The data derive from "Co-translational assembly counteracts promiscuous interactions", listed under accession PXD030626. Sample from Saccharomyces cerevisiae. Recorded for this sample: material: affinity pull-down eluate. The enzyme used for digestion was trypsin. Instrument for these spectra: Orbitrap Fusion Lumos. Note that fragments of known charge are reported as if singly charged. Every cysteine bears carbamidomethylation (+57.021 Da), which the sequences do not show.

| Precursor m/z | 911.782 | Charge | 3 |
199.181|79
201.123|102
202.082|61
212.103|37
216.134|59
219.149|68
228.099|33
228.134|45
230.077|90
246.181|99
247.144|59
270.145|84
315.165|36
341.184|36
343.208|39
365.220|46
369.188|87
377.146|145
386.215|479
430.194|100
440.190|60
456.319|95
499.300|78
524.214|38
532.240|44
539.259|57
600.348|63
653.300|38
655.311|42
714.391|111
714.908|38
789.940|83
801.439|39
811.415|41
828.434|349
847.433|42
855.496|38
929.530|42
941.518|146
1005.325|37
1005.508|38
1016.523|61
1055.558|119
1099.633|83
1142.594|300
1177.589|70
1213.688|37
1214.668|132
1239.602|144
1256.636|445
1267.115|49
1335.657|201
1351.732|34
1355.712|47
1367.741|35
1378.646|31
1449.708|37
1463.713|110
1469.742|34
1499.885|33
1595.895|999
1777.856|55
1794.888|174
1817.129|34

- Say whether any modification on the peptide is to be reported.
  No, none to report.

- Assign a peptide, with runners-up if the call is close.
  SINDFFSKPNNNVNSNINNTLPNR (prob. 99%)

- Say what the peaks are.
  201.123 b2; 202.082 internal-NS; 212.103 internal-PN; 216.134 internal-SK; 228.134 internal-IN; 230.077 internal-ND; 315.165 b3; 369.188 y3-NH3; 377.146 internal-NDF; 386.215 y3; 430.194 b4; 440.190 internal-PNNN; 499.300 y4; 524.214 internal-NDFF; 539.259 internal-PNNNV; 600.348 y5; 653.300 internal-PNNNVN; 714.391 y6; 811.415 y7-NH3; 828.434 y7; 941.518 y8; 1005.508 y18^2+; 1055.558 y9; 1142.594 y10; 1239.602 y11-NH3; 1256.636 y11; 1267.115 y22^2+; 1355.712 y12; 1378.646 b12; 1469.742 y13; 1777.856 y16-NH3; 1794.888 y16

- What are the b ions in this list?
  b2, b3, b4 and b12.

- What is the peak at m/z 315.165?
  The ion at m/z 315.165 is b3, corresponding to the first 3 residues (SIN), charge 1+.

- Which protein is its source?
  Assembly-complementing factor 4 (ACF4, P47129), residues 165 to 188.

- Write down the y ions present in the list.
  y3, y4, y5, y6, y7, y8, y9, y10, y11, y12, y13, y16, y18 and y22.